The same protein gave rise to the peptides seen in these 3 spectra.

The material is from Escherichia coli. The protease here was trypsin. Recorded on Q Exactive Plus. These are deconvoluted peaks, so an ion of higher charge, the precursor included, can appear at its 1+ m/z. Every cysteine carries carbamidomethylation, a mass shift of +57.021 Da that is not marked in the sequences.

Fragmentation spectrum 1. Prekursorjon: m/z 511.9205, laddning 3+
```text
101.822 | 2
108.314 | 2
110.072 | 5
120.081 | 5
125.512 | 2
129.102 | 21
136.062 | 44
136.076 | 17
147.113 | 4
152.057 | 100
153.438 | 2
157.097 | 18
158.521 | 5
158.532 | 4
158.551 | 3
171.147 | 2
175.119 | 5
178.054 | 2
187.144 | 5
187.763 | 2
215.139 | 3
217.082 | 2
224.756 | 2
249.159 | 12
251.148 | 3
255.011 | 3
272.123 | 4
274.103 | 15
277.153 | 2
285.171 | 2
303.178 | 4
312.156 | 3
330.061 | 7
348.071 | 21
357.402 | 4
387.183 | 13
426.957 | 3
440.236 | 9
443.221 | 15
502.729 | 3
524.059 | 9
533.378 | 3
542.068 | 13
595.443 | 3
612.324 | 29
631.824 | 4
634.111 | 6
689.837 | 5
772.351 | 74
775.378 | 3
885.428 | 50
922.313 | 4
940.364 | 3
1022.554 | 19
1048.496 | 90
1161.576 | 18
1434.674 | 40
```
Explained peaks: y1 at 175.119, y2 at 303.178, y3 at 440.236, y5 at 612.324, y6 at 772.351, y7 at 885.428, y7++ at 443.221, y8 at 1048.496, y9 at 1161.576, y10++ at 631.824, y12 at 1434.674, b2 at 157.097, b3 at 272.123, a2 at 129.102, TL-CO internal at 187.144, TL internal at 215.139, DT internal at 217.082, LY-CO internal at 249.159, GDT internal at 274.103, LY internal at 277.153, immonium H at 110.072, immonium Y at 136.076
Interpretation: VGDTLYLCTAHQR (confidence 99%)

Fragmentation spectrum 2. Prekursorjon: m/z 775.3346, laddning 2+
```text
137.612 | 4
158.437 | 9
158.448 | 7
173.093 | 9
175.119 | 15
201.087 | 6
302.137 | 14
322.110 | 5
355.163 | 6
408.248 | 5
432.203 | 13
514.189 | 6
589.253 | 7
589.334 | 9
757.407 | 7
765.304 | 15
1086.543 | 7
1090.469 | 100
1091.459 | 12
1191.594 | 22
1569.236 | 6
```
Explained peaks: y1 at 175.119, y3 at 432.203, y6 at 765.304, y9 at 1090.469, y10++ at 589.253, b2 at 201.087, b3 at 302.137, b4-H2O at 355.163, a2 at 173.093
Interpretation: AETASPEVM(ox)ADCPR (confidence 99%)

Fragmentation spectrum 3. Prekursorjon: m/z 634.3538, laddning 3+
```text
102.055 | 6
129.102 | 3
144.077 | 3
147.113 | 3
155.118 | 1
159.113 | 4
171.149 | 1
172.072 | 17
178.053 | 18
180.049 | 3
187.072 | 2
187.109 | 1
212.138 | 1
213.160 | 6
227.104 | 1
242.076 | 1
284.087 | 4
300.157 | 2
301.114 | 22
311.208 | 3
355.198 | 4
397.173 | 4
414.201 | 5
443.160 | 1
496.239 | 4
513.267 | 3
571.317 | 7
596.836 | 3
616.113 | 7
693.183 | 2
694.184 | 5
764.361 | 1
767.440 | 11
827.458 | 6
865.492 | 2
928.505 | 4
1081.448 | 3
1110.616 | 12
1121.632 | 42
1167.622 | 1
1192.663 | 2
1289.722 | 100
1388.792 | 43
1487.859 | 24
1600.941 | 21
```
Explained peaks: y1 at 147.113, y6 at 571.317, y8 at 767.440, y11 at 1121.632, y12 at 1192.663, y12++ at 596.836, y13 at 1289.722, y14 at 1388.792, y15 at 1487.859, y16 at 1600.941, y17++ at 865.492, b2 at 172.072, b3 at 301.114, b4 at 414.201, b5 at 513.267, y1-H2O at 129.102, b3-NH3 at 284.087, b4-NH3 at 397.173, b5-NH3 at 496.239, a2 at 144.077, GE internal at 187.072, LV internal at 213.160, PE internal at 227.104, GEL internal at 300.157, PEK internal at 355.198, immonium E at 102.055
Interpretation: NGELVVPAPEKPVPQGAAK (confidence 99%)

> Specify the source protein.
Quinoprotein glucose dehydrogenase (gcd, P15877).

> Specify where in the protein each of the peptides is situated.
VGDTLYLCTAHQR (223-235), AETASPEVMADCPR (275-288), NGELVVPAPEKPVPQGAAK (504-522).

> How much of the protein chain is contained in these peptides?
Covered: 46 of 796 residues = 6%.